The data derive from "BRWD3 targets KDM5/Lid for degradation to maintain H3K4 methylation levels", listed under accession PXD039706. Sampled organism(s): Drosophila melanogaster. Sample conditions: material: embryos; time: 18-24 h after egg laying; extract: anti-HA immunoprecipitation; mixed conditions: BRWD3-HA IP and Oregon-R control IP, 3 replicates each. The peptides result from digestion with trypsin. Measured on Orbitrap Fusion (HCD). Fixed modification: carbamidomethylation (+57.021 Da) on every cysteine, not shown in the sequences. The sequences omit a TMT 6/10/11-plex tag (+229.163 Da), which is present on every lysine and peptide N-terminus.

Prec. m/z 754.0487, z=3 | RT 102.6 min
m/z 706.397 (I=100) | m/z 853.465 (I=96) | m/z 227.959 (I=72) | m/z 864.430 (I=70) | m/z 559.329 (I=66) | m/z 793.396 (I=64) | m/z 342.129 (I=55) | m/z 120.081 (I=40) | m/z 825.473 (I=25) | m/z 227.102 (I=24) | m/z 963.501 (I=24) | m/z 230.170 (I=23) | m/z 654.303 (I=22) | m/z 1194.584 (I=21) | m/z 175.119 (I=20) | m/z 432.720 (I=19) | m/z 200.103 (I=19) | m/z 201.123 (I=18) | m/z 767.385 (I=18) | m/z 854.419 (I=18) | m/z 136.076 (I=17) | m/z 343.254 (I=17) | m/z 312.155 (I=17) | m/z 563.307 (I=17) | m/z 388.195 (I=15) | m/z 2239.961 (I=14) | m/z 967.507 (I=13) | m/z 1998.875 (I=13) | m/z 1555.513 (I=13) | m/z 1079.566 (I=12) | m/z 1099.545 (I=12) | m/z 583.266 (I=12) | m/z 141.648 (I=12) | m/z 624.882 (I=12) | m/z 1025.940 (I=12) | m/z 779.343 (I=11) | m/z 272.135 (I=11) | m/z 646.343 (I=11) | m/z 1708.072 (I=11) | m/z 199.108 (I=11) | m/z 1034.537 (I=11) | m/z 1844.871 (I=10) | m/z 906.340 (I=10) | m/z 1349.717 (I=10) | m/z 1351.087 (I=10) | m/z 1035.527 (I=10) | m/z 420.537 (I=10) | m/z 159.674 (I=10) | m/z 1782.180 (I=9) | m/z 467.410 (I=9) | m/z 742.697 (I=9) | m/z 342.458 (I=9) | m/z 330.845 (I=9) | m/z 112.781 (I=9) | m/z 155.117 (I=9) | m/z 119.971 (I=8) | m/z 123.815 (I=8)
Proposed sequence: TMTTEAVAQMLSIAMYNR (confident, 99%)
Modified residues: only the fixed ones
Formula: C93[13C]4H163N24[15N]O30S3
Calculated mass: 2259.1264 Da
Precursor mass error: -1.0 ppm
Share of listed intensity explained: 28%
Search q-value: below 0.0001
Species: Drosophila melanogaster
Measured neutral mass: 2259.124 Da
Order not fixed by the main ion series: T1-T3, T4-E5, Q9-M10, M15-N17
Explained peaks: 175.119: y1, 583.266: y4, 654.303: y5, 767.385: y6, 854.419: y7, 967.507: y8, 563.307: b3, 793.396: b5, 864.430: b6, 963.501: b7, 1034.537: b8, 272.135: y2-NH3, 646.343: b4-H2O, 136.076: immonium Y, 230.170: intact tag